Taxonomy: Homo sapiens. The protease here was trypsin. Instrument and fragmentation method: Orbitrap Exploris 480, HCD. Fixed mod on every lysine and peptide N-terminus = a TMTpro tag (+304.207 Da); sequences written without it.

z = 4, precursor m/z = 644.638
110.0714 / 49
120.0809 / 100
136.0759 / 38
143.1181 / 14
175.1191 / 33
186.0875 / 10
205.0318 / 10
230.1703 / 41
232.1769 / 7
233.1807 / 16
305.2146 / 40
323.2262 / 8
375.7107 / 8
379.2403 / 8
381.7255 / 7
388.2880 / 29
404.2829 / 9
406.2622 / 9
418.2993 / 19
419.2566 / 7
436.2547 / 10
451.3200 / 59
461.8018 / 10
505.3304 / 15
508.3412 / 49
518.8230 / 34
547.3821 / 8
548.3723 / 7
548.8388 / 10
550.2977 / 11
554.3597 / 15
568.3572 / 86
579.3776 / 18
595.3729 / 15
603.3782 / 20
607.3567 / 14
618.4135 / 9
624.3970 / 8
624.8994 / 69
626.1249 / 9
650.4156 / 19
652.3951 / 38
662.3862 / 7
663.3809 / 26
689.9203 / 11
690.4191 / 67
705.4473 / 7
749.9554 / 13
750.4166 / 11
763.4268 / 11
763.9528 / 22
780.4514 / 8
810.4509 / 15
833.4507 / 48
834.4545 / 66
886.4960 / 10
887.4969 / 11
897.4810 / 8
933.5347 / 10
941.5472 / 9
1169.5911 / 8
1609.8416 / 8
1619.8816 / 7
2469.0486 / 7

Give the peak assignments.
y(1) +K 451.3200; y(2) +G 508.3412; y(3) +S 595.3729; y(4) +G 652.3951; y(5) +Q 780.4514; b(3)^2+ +GKQ 461.8018; b(4)^2+ +N 518.8230; b(5)^2+ +V 568.3572; b(6)^2+ +I 624.8994; b(7)^2+ +M 690.4191; b(8)^2+ +F 763.9528; y(5)-17 763.4268; y(5)-18^2+ 381.7255; y(7)-17 933.5347; int(QG) 186.0875; F immonium 120.0809; whole tag 305.2146

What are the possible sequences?
1. GKQNVIMFVGLQGSGK, very strong, 99%